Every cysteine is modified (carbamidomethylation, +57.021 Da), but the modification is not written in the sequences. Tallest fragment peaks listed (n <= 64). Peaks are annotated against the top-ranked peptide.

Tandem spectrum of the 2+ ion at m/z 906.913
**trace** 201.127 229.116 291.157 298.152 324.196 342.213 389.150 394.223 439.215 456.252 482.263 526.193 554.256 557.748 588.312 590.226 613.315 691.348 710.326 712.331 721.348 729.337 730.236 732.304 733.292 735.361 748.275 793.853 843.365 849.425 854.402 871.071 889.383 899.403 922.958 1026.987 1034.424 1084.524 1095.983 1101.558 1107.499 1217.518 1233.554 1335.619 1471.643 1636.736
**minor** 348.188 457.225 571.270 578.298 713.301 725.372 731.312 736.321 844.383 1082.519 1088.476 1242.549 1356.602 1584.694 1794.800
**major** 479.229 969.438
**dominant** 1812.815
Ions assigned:
- 348.188: y(4)
- 479.229: y(5)
- 578.298: y(6)
- 725.372: y(7)
- 854.402: y(8)
- 969.438: y(9)
- 1082.519: y(10)
- 1242.549: y(11)
- 1356.602: y(12)
- 1471.643: y(13)
- 736.321: y(13) 2+
- 1584.694: y(14)
- 229.116: b(2)
- 457.225: b(4)
- 571.270: b(5)
- 731.312: b(6)
- 844.383: b(7)
- 1088.476: b(9)
- 324.196: b(3)-H2O
- 439.215: b(4)-H2O
- 554.256: b(5)-NH3
- 713.301: b(6)-H2O
- 1217.518: b(10)-H2O
- 201.127: a(2)
- 1812.815: parent
- 389.150: internal-CID
Suggested sequence: EVLDNCIDEFVMGSGK
P(correct): 99%
PTMs: only the fixed ones
Monoisotopic mass: 1811.8070 Da
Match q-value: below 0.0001
Precursor neutral mass: 1811.811 Da
Residues whose order the peaks leave open: E1-V2, G13-K16

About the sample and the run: Taxon: Flavobacterium johnsoniae. The enzyme used for digestion was trypsin. Mass spectrometer used: timsTOF Pro.